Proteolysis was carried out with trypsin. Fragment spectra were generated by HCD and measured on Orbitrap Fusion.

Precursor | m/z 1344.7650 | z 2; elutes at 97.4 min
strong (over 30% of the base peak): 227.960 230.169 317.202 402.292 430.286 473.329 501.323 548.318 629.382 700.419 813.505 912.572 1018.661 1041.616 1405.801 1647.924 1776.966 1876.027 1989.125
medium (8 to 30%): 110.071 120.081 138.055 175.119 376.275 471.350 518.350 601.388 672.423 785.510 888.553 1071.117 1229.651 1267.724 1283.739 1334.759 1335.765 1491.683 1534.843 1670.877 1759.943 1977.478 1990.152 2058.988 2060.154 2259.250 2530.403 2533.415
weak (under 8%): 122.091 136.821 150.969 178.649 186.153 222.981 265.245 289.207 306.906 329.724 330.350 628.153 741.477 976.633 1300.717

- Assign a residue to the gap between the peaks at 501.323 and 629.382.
  Observed 128.059, residue mass 128.059, matched to glutamine (Q).

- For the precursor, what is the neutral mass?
  Neutral mass: 2687.515 Da; formula: (m/z − 1.00728) × 2.

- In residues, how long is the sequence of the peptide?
  Residue count: 20.

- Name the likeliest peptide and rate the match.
  [TMT6plex]-SIAQALVELEANSDLK[TMT6plex]PYLR
Posterior probability: 99%

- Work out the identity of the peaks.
  b4 = 629.382 | y6 = 1018.661 | b5 = 700.419 | b6 = 813.505 | b3 = 501.323 | tag ion = 230.169 | b2 = 430.286 | y14 = 1876.027 | b7 = 912.572 | y10 = 1405.801 | y13 = 1776.966 | b1 = 317.202 | y4 = 548.318 | b8 = 1041.616 | y15 = 1989.125 | a2 = 402.292 | y12 = 1647.924 | a3 = 473.329 | y18 = 2259.250 | y16 = 2060.154 | a4 = 601.388 | y11 = 1534.843 | a5 = 672.423 | y1 = 175.119 | precursor-H2O 2+ = 1335.765 | y9 = 1334.759 | b10 = 1283.739 | b14 = 1670.877 | a6 = 785.510 | LK[TMT6plex] internal = 471.350 | y5-NH3 = 888.553 | y13-NH3 = 1759.943 | b16 2+ = 1071.117 | a1 = 289.207